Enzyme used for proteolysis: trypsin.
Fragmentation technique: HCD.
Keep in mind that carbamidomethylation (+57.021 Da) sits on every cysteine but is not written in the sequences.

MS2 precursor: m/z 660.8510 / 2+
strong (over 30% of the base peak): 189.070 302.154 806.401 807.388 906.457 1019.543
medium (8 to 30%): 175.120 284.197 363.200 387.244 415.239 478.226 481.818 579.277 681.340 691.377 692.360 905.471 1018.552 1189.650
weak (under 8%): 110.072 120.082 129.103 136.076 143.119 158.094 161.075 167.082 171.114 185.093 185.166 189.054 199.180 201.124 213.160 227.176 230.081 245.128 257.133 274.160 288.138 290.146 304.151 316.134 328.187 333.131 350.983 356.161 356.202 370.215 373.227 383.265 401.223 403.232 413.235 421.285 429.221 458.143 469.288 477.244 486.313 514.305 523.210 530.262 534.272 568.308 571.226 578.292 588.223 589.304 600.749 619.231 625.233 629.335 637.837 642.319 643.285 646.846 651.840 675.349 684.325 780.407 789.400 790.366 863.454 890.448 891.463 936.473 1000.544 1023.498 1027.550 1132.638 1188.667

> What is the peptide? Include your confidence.
MGLLVDLTN[+0.9840]TSR
Assignment confidence: 99%

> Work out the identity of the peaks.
{"143.119": "internal-GL-CO", "158.094": "y1-NH3", "161.075": "a2", "171.114": "internal-GL", "175.120": "y1", "185.166": "internal-LV-CO", "189.070": "b2", "199.180": "internal-LL-CO", "213.160": "internal-LV", "227.176": "internal-LL", "245.128": "y2-NH3", "274.160": "a3", "284.197": "internal-GLL", "302.154": "b3", "328.187": "internal-LVD", "363.200": "y3", "383.265": "internal-GLLV", "387.244": "a4", "415.239": "b4", "478.226": "y4", "486.313": "a5", "514.305": "b5", "579.277": "y5", "629.335": "b6", "651.840": "precursor-H2O(2+)", "692.360": "y6", "790.366": "y7-NH3", "807.388": "y7", "906.457": "y8", "1019.543": "y9", "1189.650": "y11"}

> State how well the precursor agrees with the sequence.
Expected m/z 660.8450; deviation +9.0 ppm.

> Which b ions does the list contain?
b2, b3, b4, b5 and b6.